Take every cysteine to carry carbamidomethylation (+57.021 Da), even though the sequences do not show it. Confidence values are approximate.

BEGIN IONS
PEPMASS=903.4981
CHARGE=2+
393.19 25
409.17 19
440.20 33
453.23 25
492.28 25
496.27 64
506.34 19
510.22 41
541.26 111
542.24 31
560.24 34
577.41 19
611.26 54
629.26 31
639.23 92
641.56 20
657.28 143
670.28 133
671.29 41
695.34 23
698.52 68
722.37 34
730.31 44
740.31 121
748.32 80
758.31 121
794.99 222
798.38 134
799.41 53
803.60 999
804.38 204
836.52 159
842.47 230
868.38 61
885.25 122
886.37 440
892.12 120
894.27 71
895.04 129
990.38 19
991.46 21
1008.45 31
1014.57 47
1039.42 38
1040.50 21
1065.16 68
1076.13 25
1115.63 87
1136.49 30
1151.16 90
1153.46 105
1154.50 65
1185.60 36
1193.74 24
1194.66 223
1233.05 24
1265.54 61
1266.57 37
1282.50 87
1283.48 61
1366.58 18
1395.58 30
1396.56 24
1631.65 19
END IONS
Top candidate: SLPLLENQIKETHQR
ID confidence: 99%
Modified residues: none
Chemical formula: C78H132N24O25
Mass error: +1.2 ppm
Bonds covered: 10 of 14
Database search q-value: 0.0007
Source protein: Interferon-induced GTP-binding protein Mx1 (MX1, P20591)
Species: Homo sapiens
Neutral mass: 1804.982 Da
Residues whose order the peaks leave open: S1-L2, P3-L4, Q8-I9, H13-Q14
Peaks accounted for: 803.60 = y13^2; 798.38 = y6; 670.28 = y5; 541.26 = y4; 1153.46 = y9; 1282.50 = y10; 698.52 = y11^2; 1154.50 = y9 13C; 496.27 = a5; 1283.48 = y10 13C; 799.41 = y6 13C; 671.29 = y5 13C; 1039.42 = y8; 440.20 = y3; 1008.45 = b9; 542.24 = y4 13C; 1395.58 = y11; 393.19 = b4-H2O; 1396.56 = y11 13C; 1040.50 = y8 13C; 991.46 = b9-NH3; 1631.65 = b14; 506.34 = b5-H2O; 1366.58 = b12

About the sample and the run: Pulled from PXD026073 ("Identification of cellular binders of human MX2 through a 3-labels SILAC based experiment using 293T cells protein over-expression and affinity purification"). The sample comes from Homo sapiens. Conditions of this sample: strain: 293T; material: cell lysate; extract: streptavidin affinity purification. Protein cleavage by trypsin. MS instrument: LTQ Orbitrap Velos. The fragment scans are low resolution (about ±0.5 m/z).